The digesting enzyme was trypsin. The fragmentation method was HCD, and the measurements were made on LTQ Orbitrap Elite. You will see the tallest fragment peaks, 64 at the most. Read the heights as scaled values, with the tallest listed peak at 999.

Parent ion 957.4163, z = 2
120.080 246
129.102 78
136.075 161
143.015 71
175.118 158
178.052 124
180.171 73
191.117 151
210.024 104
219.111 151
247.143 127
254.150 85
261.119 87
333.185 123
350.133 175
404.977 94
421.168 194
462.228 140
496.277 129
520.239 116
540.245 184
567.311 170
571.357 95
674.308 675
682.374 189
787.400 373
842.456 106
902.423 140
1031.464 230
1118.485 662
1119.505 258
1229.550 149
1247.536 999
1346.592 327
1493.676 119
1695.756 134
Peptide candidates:
  AFSDFVESEDLPDESAR (90%)
Molecular formula: C82H120N20O33
Precursor mass error: -7.6 ppm
Measured neutral mass: 1912.818 Da
Residues whose order the peaks leave open: A1-F2, S3-D4, P12-D13, S15-A16
Peak assignments:
175.12  y1
333.19  y3
462.23  y4
674.31  y6
787.40  y7
902.42  y8
1031.46  y9
1118.49  y10
1247.54  y11
1346.59  y12
1493.68  y13
1695.76  y15
219.11  b2
421.17  b4
1229.55  y11-H2O
191.12  a2
247.14  internal-FV
350.13  internal-FSD
120.08  Imm-F